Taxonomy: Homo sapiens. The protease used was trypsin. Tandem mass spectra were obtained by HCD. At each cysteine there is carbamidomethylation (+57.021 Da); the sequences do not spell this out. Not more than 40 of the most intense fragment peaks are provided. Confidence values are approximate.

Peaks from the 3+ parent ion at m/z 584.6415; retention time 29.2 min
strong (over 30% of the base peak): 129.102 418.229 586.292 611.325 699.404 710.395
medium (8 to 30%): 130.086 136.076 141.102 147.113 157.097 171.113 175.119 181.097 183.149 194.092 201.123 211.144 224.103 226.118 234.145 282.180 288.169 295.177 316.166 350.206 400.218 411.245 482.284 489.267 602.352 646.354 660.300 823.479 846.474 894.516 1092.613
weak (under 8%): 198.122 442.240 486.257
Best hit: (carb)-MKEEVPTALVEAHVR
Confidence in the match: 99%
PTMs: carbamylation on the N-terminus
Elemental formula: C75H126N22O24S
Theoretical neutral mass: 1750.9036 Da
Error: -0.5 ppm
Intensity explained: 24%
Cleavages seen: 8 of 14
Organism: Homo sapiens
Precursor neutral mass: 1750.903 Da
Peak annotations: y1 (175.119) | y3 (411.245) | y4 (482.284) | y5 (611.325) | y6 (710.395) | y7 (823.479) | y8 (894.516) | y10 (1092.613) | b5 (660.300) | internal-KEEV (486.257)